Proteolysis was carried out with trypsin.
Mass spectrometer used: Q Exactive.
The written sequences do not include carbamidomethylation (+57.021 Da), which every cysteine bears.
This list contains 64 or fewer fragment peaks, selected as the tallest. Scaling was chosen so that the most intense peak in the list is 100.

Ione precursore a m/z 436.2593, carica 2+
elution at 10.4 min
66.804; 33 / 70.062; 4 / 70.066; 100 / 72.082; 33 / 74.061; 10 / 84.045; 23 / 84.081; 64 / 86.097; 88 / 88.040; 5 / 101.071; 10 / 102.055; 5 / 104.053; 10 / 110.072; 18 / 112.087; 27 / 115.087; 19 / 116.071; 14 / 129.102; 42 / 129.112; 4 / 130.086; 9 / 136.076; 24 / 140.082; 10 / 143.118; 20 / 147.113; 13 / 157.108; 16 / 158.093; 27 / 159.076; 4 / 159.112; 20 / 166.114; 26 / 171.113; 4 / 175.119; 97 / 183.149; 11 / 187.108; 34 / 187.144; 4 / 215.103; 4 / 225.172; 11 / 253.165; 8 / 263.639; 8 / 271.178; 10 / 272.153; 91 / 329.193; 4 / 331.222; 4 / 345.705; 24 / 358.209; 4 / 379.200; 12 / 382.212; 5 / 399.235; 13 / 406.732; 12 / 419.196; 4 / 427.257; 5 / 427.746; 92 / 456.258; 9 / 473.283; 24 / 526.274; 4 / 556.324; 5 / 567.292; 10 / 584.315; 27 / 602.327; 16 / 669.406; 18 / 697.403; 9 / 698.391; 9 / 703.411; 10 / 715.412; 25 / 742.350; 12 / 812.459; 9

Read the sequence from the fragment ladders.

The precursor appears at m/z 436.2593 with charge 2+; its neutral mass is 870.504 Da.

The y ladder begins at 19.018 (water plus a proton) and is read from the C-terminus:
y1 175.119: +156.101 = R
y? 473.283: +298.164 = an unresolved gap
y? 602.327: +129.044 = E
y? 715.412: +113.085 = L/I
Gap between the last y ion and the whole peptide (MH+): 156.10 = R

The b ions, taken from the N-terminus, build up from a proton (1.007):
b? 399.235: +398.228 = an unresolved gap
b? 456.258: +57.023 = G
b? 584.315: +128.057 = Q
b? 697.403: +113.088 = L/I
Subtracting water and the last b ion from MH+: 156.10 = R

The match is RLEGQLR (calculated mass 870.504 Da). These steps cannot tell L from I.

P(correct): 99%
Assignments: y1 +R 175.119, y4 +GQL 473.283, y5 +E 602.327, y6 +L 715.412, y6(2+) 358.209, b3 +RLE 399.235, b4 +G 456.258, b5 +Q 584.315, b6 +L 697.403, y1-H2O 157.108, y1-NH3 158.093, y2-NH3 271.178, y6-NH3 698.391, b2-NH3 253.165, b3-NH3 382.212, b5-NH3 567.292, a1 129.112, a5 556.324, a6 669.406, precursor-H2O(2+) 427.257, precursor-NH3(2+) 427.746, E-H2O immonium 84.045, L/I immonium 86.097, Q immonium 101.071, E immonium 102.055, R-NH3 immonium 112.087